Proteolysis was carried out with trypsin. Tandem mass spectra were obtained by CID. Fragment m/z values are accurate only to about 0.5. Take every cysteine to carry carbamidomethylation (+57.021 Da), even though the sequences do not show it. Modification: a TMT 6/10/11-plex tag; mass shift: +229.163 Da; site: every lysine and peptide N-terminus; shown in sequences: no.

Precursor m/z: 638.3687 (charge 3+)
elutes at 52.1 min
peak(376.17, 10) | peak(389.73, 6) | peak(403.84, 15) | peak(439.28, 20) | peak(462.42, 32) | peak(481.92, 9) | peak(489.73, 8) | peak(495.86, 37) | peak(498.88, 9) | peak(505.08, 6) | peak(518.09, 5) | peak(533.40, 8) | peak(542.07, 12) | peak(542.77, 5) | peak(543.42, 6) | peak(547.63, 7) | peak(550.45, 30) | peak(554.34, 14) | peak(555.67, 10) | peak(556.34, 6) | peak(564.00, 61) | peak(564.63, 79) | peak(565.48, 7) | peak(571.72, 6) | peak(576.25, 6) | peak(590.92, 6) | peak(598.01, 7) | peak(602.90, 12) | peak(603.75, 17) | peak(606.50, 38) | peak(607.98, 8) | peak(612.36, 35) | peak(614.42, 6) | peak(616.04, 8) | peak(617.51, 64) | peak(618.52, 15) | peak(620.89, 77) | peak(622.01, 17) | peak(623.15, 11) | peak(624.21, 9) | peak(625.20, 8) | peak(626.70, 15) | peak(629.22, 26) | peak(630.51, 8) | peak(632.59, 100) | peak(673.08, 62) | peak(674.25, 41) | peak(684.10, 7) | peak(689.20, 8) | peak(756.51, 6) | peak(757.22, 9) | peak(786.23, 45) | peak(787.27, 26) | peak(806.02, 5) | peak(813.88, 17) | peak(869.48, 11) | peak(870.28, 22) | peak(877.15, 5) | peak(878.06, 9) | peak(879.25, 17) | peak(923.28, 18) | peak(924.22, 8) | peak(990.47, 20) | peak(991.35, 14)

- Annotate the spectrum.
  {"403.84": "b_4^2+", "439.28": "b_5^2+", "462.42": "y_8^2+ or b_10^3+", "495.86": "b_6^2+", "554.34": "y_10^2+", "564.63": "b_7^2+", "616.04": "y_5", "620.89": "b_8^2+", "673.08": "y_6", "757.22": "b_11^2+", "786.23": "y_7", "787.27": "y_7 iso1", "870.28": "b_13^2+", "877.15": "b_5", "923.28": "y_8", "924.22": "y_8 iso1", "990.47": "b_6", "991.35": "b_6 iso1"}

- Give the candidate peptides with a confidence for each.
  1. RYQEALHLGSQLLR (prob. 0.99)

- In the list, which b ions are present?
  b4, b5, b6, b7, b8, b11 and b13.